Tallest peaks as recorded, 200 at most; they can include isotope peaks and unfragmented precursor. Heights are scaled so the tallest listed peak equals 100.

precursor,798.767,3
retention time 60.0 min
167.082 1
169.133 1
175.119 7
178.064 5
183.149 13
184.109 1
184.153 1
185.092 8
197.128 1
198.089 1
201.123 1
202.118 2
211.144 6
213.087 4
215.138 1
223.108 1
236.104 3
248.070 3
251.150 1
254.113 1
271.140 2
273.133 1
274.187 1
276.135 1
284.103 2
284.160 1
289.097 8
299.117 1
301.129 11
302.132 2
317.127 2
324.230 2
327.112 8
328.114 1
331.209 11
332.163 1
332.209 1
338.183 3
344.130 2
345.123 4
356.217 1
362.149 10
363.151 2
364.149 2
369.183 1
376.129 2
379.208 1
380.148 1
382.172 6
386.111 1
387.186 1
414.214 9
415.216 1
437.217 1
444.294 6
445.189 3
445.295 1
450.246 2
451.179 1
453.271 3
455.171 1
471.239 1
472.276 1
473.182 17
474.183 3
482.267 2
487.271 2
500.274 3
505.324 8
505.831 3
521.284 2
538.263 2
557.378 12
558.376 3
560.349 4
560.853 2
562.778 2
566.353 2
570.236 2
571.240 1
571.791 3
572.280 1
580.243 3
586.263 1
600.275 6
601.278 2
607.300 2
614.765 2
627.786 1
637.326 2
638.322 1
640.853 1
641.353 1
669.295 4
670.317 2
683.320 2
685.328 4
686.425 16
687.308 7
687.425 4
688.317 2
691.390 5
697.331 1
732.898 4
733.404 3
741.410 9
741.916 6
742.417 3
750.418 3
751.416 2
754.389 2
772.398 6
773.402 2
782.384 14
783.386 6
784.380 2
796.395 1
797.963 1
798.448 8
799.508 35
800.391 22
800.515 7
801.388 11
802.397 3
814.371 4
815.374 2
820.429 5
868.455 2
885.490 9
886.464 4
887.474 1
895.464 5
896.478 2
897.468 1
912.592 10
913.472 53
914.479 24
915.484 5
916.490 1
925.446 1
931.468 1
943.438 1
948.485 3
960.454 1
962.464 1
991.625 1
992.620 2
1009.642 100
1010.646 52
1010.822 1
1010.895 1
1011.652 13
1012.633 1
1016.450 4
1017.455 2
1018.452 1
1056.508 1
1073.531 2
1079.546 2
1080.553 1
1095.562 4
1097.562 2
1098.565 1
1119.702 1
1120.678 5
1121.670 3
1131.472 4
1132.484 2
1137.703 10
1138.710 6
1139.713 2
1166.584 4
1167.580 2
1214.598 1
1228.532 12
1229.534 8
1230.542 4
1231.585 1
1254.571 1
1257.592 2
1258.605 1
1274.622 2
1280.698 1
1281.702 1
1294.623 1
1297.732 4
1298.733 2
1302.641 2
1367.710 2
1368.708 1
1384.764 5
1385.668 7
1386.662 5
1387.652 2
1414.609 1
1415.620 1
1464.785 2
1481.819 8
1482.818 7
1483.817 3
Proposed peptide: YHIGESLLPSC(cam)QPILELLGVR - secure
Modified residues: carbamidomethylation on C11
Theoretical neutral mass: 2393.2777 Da
Bond coverage: 18 of 20
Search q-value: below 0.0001
Protein match: Halogenase (FRAAL4634, Q0RGW0)
Residues: 41-61
Taxon: Frankia alni
Measured neutral mass: 2393.279 Da
Stretches of unproven order: Y1-H2
Fragment annotation:
* 167.08 = PS-H2O internal
* 175.12 = y1
* 183.15 = LP-CO internal
* 184.15 = LP-CO internal 13C
* 185.09 = PS internal
* 201.12 = SL internal
* 211.14 = LP internal
* 248.07 = SC(cam) internal
* 251.15 = HI internal
* 273.13 = a2
* 274.19 = y2
* 289.10 = C(cam)Q internal
* 301.13 = b2
* 302.13 = b2 13C
* 324.23 = LLP internal
* 327.11 = PSC(cam)-H2O internal
* 328.11 = PSC(cam)-H2O internal 13C
* 331.21 = y3
* 332.21 = y3 13C
* 345.12 = PSC(cam) internal
* 356.22 = ILE internal
* 376.13 = SC(cam)Q internal
* 387.19 = IGES internal
* 414.21 = b3
* 415.22 = b3 13C
* 437.22 = HIGE internal
* 444.29 = y4
* 445.30 = y4 13C
* 453.27 = PILE internal
* 471.24 = b4
* 473.18 = PSC(cam)Q internal
* 474.18 = PSC(cam)Q internal 13C
* 505.32 = y9++
* 557.38 = y5
* 558.38 = y5 13C
* 560.35 = y10-H2O++
* 560.85 = y10-H2O++ 13C
* 566.35 = PILEL internal
* 570.24 = PSC(cam)QP internal
* 572.28 = a5
* 600.28 = b5
* 601.28 = b5 13C
* 640.85 = y11-NH3++
* 641.35 = y11-NH3++ 13C
* 669.30 = b6-H2O
* 683.32 = PSC(cam)QPI internal
* 686.43 = y6
* 687.31 = b6
* 687.43 = y6 13C
* 688.32 = b6 13C
* 732.90 = y13-NH3++
* 733.40 = y13-NH3++ 13C
* 741.41 = y13++
* 741.92 = y13++ 13C
* 742.42 = y13++ 13C2
* 772.40 = a7
* 773.40 = a7 13C
* 782.38 = b7-H2O
* 783.39 = b7-H2O 13C
* 800.39 = b7
* 801.39 = b7 13C
* 802.40 = b7 13C2
* 885.49 = a8
* 895.46 = b8-H2O
* 912.59 = y8
* 913.47 = b8
* 914.48 = b8 13C
* 915.48 = b8 13C2
* 916.49 = b8 13C3
* 991.63 = y9-H2O
* 992.62 = y9-NH3
* 1009.64 = y9
* 1010.65 = y9 13C
* 1011.65 = y9 13C2
* 1079.55 = b10-H2O
* 1080.55 = b10-H2O 13C
* 1097.56 = b10
* 1098.57 = b10 13C
* 1119.70 = y10-H2O
* 1120.68 = y10-NH3
* 1137.70 = y10
* 1138.71 = y10 13C
* 1139.71 = y10 13C2
* 1257.59 = b11
* 1258.61 = b11 13C
* 1280.70 = y11-NH3
* 1281.70 = y11-NH3 13C
* 1297.73 = y11
* 1298.73 = y11 13C
* 1384.76 = y12
* 1385.67 = b12
* 1386.66 = b12 13C
* 1464.79 = y13-NH3
* 1481.82 = y13
* 1482.82 = y13 13C
* 1483.82 = y13 13C2

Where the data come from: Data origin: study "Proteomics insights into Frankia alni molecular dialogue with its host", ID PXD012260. Source species: Frankia alni ACN14a. Sample conditions: strain: ACN14a. The sample was digested using trypsin. Spectra from Q Exactive.